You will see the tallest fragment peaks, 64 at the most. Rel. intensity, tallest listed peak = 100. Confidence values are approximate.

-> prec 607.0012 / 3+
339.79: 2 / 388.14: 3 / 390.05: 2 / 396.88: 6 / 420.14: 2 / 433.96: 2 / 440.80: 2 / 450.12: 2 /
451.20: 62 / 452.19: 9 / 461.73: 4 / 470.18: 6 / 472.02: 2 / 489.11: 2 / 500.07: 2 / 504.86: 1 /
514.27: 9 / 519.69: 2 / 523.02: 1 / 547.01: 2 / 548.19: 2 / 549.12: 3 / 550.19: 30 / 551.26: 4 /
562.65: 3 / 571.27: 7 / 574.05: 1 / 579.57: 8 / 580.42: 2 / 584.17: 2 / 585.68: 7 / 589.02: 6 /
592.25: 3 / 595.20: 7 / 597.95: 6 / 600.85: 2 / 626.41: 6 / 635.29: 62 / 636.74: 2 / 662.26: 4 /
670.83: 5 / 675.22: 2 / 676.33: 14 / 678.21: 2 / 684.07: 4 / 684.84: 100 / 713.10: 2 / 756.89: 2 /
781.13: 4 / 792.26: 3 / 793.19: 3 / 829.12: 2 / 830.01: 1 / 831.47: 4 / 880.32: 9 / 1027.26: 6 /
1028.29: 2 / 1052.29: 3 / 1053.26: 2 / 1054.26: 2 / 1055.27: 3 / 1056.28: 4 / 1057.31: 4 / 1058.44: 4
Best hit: (+304.21)-FAEEVM(+15.99)NQVK(+304.21)
Probability correct: 99%
Also possible: none
Mods: a TMTpro tag on the N-terminus, oxidation on M6 and a TMTpro tag on K10
Molecular formula: C68[13C]14H133N15[15N]4O24S
Error: -1.4 ppm
Share of listed intensity explained: 62%
Bond coverage: 5 of 9
Peptide ends: one end was not made by the enzyme
Fragment matches: 451.20 (y(1)), 550.19 (y(2)), 792.26 (y(4)), 470.18 (y(5)++), 880.32 (b(5)), 440.80 (b(5)++), 514.27 (b(6)++), 571.27 (b(7)++), 635.29 (b(8)++), 684.84 (b(9)++), 551.26 (y(2) M+1)

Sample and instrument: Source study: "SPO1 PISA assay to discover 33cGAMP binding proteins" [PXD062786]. The sample derives from Bacillus phage SPO1. Infected lysate plus ligand (200 µM) heated 48–58 °C; soluble fraction reduced, alkylated, precipitated, trypsin/LysC digested, TMTpro 16-plex labelled, pooled, high-pH fractionated (6); Orbitrap Eclipse with FAIMS, 180-min nanoLC, SPS-MS3 quantification. Recorded for this sample: material: phage-infected cell lysate; extract: soluble protein after heat treatment (PISA); multiplexed conditions: buffer control, 3′3′-cGAMP 200 µM, 3′3′-cGG 200 µM; heat gradient 48–58 °C. Peptides were generated by digestion with trypsin. The instrument in this experiment was Orbitrap Eclipse; ions were fragmented by CID. Fragment tolerance: 0.5 m/z.